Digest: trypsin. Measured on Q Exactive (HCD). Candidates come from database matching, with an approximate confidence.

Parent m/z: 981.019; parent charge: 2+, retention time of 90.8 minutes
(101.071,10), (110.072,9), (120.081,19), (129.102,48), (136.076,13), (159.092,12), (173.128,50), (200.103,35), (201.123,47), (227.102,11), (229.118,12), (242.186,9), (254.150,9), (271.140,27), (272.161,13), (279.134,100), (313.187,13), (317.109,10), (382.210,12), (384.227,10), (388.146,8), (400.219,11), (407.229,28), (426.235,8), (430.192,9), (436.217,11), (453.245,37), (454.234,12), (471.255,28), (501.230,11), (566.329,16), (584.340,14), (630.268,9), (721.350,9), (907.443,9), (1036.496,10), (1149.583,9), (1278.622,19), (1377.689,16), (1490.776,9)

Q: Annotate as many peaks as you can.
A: y2 +PY 279.13 | y3 +K 407.23 | y9 1036.50 | y10 +L 1149.58 | y11 +E 1278.62 | y12 +V 1377.69 | y13 +L 1490.78 | b2 +SI 201.12 | b3 +A 272.16 | b4 +Q 400.22 | b5 +A 471.26 | b6 +L 584.34 | b3-18 254.15 | b4-18 382.21 | b5-18 453.25 | b5-17 454.23 | b6-18 566.33 | a2 173.13 | AQ internal 200.10 | VE internal 229.12 | LK internal 242.19 | AQA internal 271.14 | IAQ internal 313.19 | NSD internal 317.11 | IAQA internal 384.23 | ANSD internal 388.15 | NSDL internal 430.19 | Q immonium 101.07 | Y immonium 136.08

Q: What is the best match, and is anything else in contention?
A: SIAQALVELEANSDLKPY
Conf.: 99%

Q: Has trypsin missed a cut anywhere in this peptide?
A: No, none.